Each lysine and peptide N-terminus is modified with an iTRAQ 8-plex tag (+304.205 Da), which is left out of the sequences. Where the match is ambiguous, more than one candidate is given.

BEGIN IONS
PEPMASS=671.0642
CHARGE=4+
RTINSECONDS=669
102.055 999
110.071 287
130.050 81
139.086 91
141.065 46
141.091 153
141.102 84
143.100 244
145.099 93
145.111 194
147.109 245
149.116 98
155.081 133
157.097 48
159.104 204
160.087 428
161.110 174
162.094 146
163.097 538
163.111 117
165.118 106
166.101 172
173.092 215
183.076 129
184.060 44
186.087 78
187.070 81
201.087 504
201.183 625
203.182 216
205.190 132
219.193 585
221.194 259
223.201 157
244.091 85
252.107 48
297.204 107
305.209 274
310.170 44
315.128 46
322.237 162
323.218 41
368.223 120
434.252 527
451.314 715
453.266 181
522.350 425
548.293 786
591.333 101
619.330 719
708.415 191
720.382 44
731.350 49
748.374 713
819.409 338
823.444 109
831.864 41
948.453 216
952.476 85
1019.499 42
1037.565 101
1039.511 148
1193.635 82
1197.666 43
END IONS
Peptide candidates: {"ENAEAEANEENHSEN[+0.9840]GEAK": 0.98}
Mods: deamidation on N15; Molecular formula: C94[13C]14H169N31[15N]2O46; Monoisotopic mass: 2680.2310 Da; Bonds covered: 13 of 18; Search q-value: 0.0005; Source protein: High mobility group nucleosome binding domain 6 (A0A3Q1ES74); Protein positions: 47-65; Observed mass: 2680.228 Da; Residues the ladder does not order: N8-H12, G16-E17
Fragment ions: 102.055: E immonium | 110.071: H immonium | 305.209: cleaved tag | 315.128: internal NAE | 434.252: b1 | 451.314: y1 | 522.350: y2 | 548.293: b2 | 591.333: a3 | 619.330: b3 | 708.415: y4 | 720.382: a4 | 731.350: b4-NH3 | 748.374: b4 | 819.409: b5 | 823.444: y5 | 831.864: y12^2+ | 948.453: b6 | 952.476: y6 | 1019.499: b7 | 1039.511: y7

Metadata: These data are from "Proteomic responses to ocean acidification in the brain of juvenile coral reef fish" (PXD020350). Source species: Acanthochromis polyacanthus. Recorded for this sample: material: whole brain; time: juvenile, 5 weeks old; extract: protein, tryptic peptides, SCX fractionated; mixed channels: control and elevated CO2 (short-term, long-term, inter-generational) for sensitive and tolerant parental phenotypes. Proteins were digested with trypsin. MS used: Q Exactive HF.